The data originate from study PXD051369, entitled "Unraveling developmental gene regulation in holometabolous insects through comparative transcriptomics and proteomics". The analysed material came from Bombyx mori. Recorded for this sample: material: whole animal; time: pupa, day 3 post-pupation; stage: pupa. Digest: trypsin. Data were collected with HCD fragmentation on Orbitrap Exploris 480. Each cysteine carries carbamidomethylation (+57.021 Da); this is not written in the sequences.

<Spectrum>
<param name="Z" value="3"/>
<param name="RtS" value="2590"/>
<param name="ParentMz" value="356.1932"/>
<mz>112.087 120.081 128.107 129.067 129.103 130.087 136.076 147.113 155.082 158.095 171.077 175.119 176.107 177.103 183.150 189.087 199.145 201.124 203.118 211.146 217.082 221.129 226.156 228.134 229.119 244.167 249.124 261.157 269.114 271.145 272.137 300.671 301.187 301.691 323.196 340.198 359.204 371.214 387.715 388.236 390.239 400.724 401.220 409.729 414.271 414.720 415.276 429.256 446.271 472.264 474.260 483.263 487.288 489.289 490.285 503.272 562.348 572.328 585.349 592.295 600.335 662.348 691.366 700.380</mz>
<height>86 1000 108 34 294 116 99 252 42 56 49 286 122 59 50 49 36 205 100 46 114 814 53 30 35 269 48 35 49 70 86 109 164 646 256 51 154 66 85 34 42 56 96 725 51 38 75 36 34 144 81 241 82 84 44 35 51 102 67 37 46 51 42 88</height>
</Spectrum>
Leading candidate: TFTDLTGRR
P(correct): 0.99
Mods: none
Chemical formula: C45H75N15O15
Calculated mass: 1065.5567 Da
Backbone bonds with an ion: 6 of 8
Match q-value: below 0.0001
Order not shown by the fragments: T6-R8
Peak assignments:
mz,ion
120.081,immonium F
221.129,a2
409.729,y7++
301.691,y5++
175.119,y1
483.263,y8++
201.124,internal DL-CO
359.204,y6++
472.264,y4-NH3
217.082,internal TD
401.220,y7-NH3++
700.380,y6-NH3
112.087,immonium R-NH3
489.289,y4
474.260,y8-H2O++
585.349,y5-NH3
371.214,y3-NH3
400.724,y7-H2O++
158.095,y1-NH3
189.087,internal TD-CO
249.124,b2
229.119,internal DL